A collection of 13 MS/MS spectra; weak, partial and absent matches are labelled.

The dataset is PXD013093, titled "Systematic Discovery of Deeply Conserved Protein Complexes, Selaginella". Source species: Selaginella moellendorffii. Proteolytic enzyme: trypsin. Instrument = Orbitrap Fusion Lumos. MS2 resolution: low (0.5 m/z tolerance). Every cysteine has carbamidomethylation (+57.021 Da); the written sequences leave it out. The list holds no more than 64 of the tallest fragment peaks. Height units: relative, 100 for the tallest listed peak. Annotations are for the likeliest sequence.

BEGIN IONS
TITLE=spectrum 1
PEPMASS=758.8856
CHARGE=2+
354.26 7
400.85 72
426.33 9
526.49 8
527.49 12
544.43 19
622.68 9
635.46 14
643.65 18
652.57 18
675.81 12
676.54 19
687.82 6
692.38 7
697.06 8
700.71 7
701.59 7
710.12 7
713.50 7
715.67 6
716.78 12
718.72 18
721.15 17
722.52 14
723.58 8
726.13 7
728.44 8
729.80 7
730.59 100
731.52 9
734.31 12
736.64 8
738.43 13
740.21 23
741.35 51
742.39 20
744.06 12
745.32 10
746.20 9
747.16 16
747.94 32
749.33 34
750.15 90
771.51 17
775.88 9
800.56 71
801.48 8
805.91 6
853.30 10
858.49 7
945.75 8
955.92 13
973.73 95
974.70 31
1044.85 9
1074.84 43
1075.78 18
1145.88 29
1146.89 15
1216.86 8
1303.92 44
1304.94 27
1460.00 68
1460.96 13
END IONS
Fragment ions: b4-H2O = 354.26, b5-NH3 = 426.33, b6-H2O = 526.49, b6-NH3 = 527.49, b6 = 544.43, y12-H2O^2 = 643.65, y12^2 = 652.57, precursor-H2O^2 = 750.15, y7-H2O = 858.49, y8 = 973.73, y8 iso1 = 974.70, y9 = 1074.84, y9 iso1 = 1075.78, y10 = 1145.88, y10 iso1 = 1146.89, y11 = 1216.86, y12 = 1303.92, y12 iso1 = 1304.94
Best candidate: NVSAATPTLEEWAK (prob. 0.90)

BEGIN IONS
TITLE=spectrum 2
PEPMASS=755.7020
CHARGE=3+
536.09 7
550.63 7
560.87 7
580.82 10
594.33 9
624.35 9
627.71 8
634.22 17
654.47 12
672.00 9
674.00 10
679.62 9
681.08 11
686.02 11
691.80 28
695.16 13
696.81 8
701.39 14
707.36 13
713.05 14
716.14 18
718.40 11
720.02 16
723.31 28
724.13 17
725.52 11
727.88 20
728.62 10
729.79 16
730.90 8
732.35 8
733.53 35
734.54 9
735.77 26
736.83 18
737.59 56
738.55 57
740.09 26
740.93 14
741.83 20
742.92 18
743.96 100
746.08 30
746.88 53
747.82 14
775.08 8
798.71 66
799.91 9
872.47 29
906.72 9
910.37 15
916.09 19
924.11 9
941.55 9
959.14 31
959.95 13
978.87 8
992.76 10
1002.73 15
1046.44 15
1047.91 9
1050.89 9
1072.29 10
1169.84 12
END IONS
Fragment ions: none made
Best candidate: unidentified

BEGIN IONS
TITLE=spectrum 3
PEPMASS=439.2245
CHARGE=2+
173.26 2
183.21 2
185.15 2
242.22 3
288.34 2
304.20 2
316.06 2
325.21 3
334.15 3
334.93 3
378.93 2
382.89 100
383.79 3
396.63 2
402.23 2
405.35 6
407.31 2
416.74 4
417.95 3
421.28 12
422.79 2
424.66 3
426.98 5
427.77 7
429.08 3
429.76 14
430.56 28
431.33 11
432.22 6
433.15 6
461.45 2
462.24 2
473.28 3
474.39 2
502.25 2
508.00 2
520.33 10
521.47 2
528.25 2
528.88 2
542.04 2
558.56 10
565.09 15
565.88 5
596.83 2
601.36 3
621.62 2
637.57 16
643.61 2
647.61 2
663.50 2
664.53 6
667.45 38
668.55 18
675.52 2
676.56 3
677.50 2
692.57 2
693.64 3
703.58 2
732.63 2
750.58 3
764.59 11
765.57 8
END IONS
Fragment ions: y6^2 = 382.89, y3 = 405.35, precursor-H2O^2 = 430.56, b4 = 473.28, y4 = 520.33, y4 iso1 = 521.47, y5 = 667.45, y5 iso1 = 668.55, y6 = 764.59
Best candidate: LPFDTER (prob. 0.95)

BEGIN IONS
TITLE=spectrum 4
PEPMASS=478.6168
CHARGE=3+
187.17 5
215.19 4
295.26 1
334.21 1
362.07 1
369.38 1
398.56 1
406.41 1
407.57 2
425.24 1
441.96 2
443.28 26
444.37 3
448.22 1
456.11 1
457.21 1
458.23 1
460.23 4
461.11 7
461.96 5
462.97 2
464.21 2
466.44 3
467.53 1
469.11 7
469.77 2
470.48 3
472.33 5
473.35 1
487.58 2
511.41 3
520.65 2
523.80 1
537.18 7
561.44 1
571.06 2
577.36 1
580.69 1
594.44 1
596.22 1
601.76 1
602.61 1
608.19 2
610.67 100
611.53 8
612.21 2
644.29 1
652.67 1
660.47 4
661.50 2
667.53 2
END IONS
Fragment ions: a2 = 187.17, b2 = 215.19, b4-H2O = 443.28, b4-H2O iso1 = 444.37, b4 = 461.11, b9^2 = 466.44, y11^2 = 610.67
Best candidate: TLFVGTNVVDKLK (prob. 0.70); or anything else (prob. 0.30)

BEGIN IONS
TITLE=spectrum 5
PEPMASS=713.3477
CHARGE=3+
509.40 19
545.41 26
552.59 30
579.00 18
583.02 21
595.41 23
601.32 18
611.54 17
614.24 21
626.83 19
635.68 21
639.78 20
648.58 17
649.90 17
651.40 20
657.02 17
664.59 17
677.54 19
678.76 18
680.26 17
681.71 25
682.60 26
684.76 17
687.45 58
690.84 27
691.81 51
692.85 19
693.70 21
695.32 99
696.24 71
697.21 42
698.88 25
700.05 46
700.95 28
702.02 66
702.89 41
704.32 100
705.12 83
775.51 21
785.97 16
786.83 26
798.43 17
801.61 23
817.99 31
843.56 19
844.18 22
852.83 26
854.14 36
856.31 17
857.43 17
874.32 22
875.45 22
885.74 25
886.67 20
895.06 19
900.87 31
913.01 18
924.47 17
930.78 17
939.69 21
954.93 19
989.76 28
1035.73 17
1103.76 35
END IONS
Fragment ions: none made
Best candidate: no reliable match

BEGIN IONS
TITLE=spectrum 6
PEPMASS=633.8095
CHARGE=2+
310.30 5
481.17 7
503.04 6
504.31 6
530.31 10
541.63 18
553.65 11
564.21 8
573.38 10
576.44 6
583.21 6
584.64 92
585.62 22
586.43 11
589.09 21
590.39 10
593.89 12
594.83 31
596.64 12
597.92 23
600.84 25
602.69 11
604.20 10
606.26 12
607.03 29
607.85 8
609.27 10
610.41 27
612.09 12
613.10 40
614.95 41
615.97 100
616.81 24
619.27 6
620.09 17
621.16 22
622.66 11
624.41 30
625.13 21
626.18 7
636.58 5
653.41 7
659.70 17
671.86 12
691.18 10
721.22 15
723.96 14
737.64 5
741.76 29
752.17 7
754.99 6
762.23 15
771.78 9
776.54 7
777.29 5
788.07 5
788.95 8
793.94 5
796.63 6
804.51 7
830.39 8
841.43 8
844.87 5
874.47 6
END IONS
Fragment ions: none made
Best candidate: no peptide assigned

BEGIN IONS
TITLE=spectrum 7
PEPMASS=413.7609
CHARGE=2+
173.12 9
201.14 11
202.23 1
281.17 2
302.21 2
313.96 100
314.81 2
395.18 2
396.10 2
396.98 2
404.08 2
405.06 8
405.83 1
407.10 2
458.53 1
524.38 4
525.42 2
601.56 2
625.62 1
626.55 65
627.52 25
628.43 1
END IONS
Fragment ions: a2 = 173.12, b2 = 201.14, y6^2 = 313.96, precursor-H2O^2 = 405.06, y6 = 626.55, y6 iso1 = 627.52
Best candidate: TVPAGLLR (prob. 0.25); or anything else (prob. 0.75)

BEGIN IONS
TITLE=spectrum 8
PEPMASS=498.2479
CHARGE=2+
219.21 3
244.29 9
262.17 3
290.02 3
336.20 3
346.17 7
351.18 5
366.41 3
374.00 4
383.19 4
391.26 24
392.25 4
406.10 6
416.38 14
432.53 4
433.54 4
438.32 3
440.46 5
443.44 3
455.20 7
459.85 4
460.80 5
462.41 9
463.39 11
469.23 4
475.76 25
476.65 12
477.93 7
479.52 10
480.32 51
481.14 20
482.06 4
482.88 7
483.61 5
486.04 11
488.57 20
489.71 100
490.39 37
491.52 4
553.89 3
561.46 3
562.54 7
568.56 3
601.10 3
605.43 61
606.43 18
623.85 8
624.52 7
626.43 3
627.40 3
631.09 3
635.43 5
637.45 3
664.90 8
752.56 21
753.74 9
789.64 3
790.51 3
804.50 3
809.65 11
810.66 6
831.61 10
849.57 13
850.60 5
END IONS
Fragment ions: b2 = 244.29, b3 = 391.26, b3 iso1 = 392.25, b4 = 488.57, precursor-H2O^2 = 489.71, y4 = 605.43, y4 iso1 = 606.43, b5 = 635.43, y5 = 752.56, y5 iso1 = 753.74, y6 = 809.65, y6 iso1 = 810.66
Best candidate: WGFPFWR (prob. 0.55); or anything else (prob. 0.45)

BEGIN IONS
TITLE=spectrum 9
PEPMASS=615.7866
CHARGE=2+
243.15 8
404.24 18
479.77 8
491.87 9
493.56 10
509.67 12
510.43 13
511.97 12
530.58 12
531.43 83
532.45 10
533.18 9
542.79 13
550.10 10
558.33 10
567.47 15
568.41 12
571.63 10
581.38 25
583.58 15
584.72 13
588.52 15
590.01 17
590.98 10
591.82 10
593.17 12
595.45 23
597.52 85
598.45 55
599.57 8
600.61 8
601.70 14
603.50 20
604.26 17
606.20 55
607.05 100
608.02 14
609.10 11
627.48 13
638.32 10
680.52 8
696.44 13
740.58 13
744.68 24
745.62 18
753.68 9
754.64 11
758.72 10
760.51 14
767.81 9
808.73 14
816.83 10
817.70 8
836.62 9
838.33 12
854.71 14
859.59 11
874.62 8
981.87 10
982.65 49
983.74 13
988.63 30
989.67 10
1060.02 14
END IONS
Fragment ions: none made
Best candidate: none found

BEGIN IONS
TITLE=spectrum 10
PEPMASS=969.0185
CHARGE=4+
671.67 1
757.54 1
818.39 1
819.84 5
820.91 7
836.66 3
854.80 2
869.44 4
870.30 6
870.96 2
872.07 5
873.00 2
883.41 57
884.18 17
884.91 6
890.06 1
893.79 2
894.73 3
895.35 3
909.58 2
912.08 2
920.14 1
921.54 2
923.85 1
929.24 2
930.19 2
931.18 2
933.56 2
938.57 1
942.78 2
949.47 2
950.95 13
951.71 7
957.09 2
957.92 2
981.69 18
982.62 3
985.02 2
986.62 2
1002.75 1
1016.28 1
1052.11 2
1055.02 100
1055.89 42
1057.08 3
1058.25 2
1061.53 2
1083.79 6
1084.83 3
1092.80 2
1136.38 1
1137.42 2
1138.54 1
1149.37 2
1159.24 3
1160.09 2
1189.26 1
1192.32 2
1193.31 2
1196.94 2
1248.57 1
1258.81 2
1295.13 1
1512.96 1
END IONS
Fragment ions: none made
Best candidate: no confident match

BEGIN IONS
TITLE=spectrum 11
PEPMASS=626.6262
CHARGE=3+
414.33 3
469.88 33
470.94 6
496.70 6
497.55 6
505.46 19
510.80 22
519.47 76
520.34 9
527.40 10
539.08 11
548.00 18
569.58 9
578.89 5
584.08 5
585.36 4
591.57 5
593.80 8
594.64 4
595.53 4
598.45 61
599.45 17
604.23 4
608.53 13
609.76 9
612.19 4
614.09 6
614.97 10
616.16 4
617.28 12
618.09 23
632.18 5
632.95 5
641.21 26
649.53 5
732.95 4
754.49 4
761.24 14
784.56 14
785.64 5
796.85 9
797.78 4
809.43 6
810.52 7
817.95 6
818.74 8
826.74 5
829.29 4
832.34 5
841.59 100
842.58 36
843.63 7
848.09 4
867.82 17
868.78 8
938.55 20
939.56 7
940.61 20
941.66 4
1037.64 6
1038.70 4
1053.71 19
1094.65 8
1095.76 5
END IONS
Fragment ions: b7^2 = 469.88, b8^2 = 519.47, b9-H2O^2 = 539.08, b9^2 = 548.00, y6 = 598.45, y6 iso1 = 599.45, b10^2 = 641.21, y7 = 784.56, y7 iso1 = 785.64, b6 = 810.52, b14^2 = 817.95, y8 = 841.59, y8 iso1 = 842.58, b7 = 938.55, b7 iso1 = 939.56, y9 = 940.61, y9 iso1 = 941.66, b8 = 1037.64, b8 iso1 = 1038.70, b9 = 1094.65, b9 iso1 = 1095.76
Best candidate: M[Oxidation]THYFNQVGWPDAAPK (prob. 0.90)

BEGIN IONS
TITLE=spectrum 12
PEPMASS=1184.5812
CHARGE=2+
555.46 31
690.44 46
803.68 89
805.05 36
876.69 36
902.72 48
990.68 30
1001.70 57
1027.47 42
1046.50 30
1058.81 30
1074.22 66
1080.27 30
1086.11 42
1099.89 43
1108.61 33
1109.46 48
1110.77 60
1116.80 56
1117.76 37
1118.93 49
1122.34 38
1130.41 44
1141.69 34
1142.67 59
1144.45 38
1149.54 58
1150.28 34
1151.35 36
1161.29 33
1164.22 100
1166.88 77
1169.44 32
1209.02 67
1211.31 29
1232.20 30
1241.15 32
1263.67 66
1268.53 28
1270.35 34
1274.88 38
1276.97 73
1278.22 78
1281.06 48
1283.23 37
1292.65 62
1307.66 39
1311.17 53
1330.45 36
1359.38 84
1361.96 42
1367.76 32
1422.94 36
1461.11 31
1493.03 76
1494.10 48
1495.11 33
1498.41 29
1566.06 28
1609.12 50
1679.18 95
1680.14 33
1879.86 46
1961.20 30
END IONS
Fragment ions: y6 or b7 = 690.44, y7 = 803.68, b9 = 876.69, y8 = 902.72, y19^2 or b10-NH3 = 990.68, y9 = 1001.70, y10 = 1116.80, y10 iso1 = 1117.76, y12 = 1274.88, y13 = 1361.96, b14 = 1367.76, y14 = 1493.03, y14 iso1 = 1494.10, b16 = 1566.06, y16 or b17 = 1679.18, b20-NH3 = 1961.20
Best candidate: VSTTTSLADMSSADVVIEAVSER (prob. 0.90)

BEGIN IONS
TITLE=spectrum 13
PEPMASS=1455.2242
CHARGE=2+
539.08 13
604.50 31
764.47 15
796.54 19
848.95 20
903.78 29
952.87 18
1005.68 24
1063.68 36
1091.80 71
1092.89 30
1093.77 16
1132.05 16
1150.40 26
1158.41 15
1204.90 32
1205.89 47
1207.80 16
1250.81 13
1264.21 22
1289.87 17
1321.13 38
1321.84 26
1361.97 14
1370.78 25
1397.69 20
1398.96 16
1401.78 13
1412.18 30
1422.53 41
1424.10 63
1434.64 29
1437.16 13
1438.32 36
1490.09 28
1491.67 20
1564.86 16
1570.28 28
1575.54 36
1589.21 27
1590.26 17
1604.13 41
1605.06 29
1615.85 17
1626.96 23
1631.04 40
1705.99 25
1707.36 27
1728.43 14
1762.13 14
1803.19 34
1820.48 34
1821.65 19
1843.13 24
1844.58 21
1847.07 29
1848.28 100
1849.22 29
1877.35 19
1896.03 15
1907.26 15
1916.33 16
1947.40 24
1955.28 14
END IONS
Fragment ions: y6 = 604.50, y9 = 903.78, b10 = 1063.68, y11 = 1091.80, y11 iso1 = 1092.89, y12 = 1204.90, y15 = 1490.09, y16 = 1604.13, y16 iso1 = 1605.06, b16 = 1705.99, y18 = 1847.07
Best candidate: VAEALEYGMVGWNEGVISTEVAPFGGVK (prob. 0.90)